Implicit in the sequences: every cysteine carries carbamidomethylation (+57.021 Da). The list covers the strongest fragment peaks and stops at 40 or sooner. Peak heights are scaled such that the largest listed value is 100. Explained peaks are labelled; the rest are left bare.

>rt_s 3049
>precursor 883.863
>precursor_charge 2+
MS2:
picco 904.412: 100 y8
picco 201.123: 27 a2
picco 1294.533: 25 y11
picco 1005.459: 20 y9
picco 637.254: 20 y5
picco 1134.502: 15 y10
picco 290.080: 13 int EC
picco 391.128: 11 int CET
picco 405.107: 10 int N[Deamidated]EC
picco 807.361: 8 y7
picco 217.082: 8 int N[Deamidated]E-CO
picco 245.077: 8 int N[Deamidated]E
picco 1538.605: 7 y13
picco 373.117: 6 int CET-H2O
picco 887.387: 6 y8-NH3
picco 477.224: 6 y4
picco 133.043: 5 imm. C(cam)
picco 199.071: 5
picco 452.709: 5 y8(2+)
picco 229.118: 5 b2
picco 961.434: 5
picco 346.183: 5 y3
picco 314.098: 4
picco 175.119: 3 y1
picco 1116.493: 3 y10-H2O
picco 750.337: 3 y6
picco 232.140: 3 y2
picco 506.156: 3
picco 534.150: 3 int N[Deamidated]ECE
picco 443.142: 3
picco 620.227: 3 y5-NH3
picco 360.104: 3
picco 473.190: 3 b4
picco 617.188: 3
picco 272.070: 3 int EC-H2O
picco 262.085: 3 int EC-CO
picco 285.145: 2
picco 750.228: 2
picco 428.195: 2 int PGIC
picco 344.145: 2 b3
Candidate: DIN[Deamidated]ECETPGICMNGR
P(correct): 0.99
Modified residues: deamidation on N3; Elemental formula: C68H111N21O28S3; Calculated monoisotopic mass: 1765.7070 Da; Matched intensity: 92%; Cleavages seen: 13 of 14; Taxon: Homo sapiens; Order not fixed by the main ion series: D1-I2

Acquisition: Sample: Homo sapiens. Sample conditions: clinical group: histologically normal; time: adult; material: gallbladder; extract: basic reversed-phase peptide fractionation; method: basic reversed-phase fractionation, LTQ Orbitrap Elite; fraction: 18. The protease used was trypsin. Fragmentation used: HCD.